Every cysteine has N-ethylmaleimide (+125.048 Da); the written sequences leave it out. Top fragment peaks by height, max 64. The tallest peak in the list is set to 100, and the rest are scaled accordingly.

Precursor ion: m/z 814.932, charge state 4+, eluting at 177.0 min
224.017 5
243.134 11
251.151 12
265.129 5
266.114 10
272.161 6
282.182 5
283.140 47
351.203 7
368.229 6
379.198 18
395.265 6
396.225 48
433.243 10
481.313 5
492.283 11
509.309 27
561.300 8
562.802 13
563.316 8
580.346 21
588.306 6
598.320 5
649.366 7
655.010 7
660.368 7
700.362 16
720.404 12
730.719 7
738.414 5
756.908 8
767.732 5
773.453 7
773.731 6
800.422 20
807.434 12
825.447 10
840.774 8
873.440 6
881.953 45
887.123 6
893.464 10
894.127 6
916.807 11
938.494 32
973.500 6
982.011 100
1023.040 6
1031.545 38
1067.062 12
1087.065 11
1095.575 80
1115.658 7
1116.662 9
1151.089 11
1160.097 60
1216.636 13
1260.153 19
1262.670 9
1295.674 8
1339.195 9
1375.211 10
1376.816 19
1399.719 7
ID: NPALIASASLEGAVSIYSLHGGTHHLVQTANK
Certainty: very high
Competing matches: none in contention
Chemical formula: C143H230N42O45 | Monoisotopic mass: 3255.7000 Da | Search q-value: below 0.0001 | Protein match: Protein transport protein Sec31A (Sec31, A0A0B4LEZ1) | Protein positions: 312-343 | Observed mass: 3255.699 Da | Order not fixed by the main ion series: N1-A3, G21-H25, T29-K32
Fragment ions: 243.134 int(LE), 251.151 int(LH), 265.129 b3-H2O, 266.114 b3-NH3, 272.161 int(IAS), 282.182 int(PAL), 283.140 b3, 368.229 a4, 379.198 b4-NH3, 395.265 int(PALI), 396.225 b4, 433.243 y4, 481.313 a5, 492.283 b5-NH3, 509.309 b5, 561.300 y5, 563.316 b6-NH3, 580.346 b6, 588.306 y16+++, 649.366 b7-H2O, 655.010 y18+++, 660.368 y6, 700.362 y13++, 720.404 b8-H2O, 730.719 y21+++, 738.414 b8, 756.908 y14++, 773.453 y7, 773.731 y22+++, 800.422 y15++, 807.434 b9-H2O, 825.447 b9, 873.440 y16-NH3++, 881.953 y16++, 916.807 y27+++, 938.494 y17++, 973.500 y18-NH3++, 982.011 y18++, 1023.040 y19-NH3++, 1031.545 y19++, 1067.062 y20++, 1087.065 y21-NH3++, 1095.575 y21++, 1151.089 y22-H2O++, 1160.097 y22++, 1216.636 y23++, 1260.153 y24++, 1262.670 y12, 1295.674 y25++, 1339.195 y26++, 1399.719 y13

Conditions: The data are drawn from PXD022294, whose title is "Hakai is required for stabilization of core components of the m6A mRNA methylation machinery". The analysed material came from Drosophila melanogaster. The sample: strain: S2R+; material: cells; genotype: control knockdown (lacZ dsRNA). Digestion was done with trypsin. The measurements used Q Exactive Plus as the mass spectrometer and HCD for fragmentation.